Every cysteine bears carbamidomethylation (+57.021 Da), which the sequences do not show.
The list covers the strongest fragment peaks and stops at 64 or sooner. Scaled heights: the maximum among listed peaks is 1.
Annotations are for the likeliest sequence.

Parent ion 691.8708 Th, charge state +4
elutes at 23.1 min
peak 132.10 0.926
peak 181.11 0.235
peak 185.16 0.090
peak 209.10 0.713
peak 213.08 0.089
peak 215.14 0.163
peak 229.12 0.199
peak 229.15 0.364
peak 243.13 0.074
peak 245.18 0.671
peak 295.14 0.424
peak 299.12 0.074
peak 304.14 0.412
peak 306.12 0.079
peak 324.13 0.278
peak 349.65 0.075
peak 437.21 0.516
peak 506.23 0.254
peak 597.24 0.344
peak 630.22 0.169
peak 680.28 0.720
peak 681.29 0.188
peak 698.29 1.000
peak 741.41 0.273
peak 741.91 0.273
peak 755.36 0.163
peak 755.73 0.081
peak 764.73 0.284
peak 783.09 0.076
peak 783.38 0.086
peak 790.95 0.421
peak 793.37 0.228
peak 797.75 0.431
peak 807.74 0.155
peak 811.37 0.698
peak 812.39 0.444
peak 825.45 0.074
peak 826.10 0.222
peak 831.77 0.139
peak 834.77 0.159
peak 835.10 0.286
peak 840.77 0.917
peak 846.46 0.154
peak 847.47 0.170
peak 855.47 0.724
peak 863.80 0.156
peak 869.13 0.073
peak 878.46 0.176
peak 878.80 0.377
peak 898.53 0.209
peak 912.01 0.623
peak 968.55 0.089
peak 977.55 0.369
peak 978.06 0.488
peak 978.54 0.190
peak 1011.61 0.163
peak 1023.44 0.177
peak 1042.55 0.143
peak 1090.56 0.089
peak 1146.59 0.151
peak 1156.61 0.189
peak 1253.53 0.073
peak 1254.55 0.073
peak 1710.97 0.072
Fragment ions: y1+ = 132.10 | y2+ = 245.18 | y17++ = 977.55 | b2+ = 209.10 | b3+ = 324.13 | b4+ = 437.21 | b5+ = 597.24 | b5++ = 299.12 | b6+ = 698.29 | b6++ = 349.65 | b7+ = 811.37 | b9+ = 1023.44 | b11+ = 1253.53 | b20++ = 1146.59 | b20+++ = 764.73 | b21+++ = 797.75 | b22+++ = 840.77 | b23+++ = 878.46 | y17-H2O++ = 968.55 | b3-H2O+ = 306.12 | b6-H2O+ = 680.28 | a2+ = 181.11 | internal PD = 213.08 | internal TL = 215.14 | internal DI = 229.12 | internal EL = 243.13 | b23+++ isotope = 878.80 | y17++ isotope = 978.06 | b11+ isotope = 1254.55
Peptide call: HADICTLPDTEKQIKKQTALVELL (0.99)
Mods: only the fixed ones
Theoretical neutral mass: 2763.4841 Da
Precursor error: -10.8 ppm
Intensity explained: 57%
Bond coverage: 12 of 23
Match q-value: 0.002
Protein match: Albumin (ALB, P02769)
Protein's organism: Bos taurus
Observed mass: 2763.454 Da
Order not fixed by the main ion series: H1-A2, P8-D9, T10-E11, K12-L20

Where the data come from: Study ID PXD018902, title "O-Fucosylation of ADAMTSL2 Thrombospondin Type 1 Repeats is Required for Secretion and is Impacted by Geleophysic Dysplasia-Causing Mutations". The sample analysed here came from Mus musculus. Experimental condition: strain: HEK293T (expression host); material: purified recombinant ADAMTSL2-Myc-6xHis protein. Peptides were produced with chymotrypsin as the protease. Spectra were acquired by HCD fragmentation; the instrument was Q Exactive.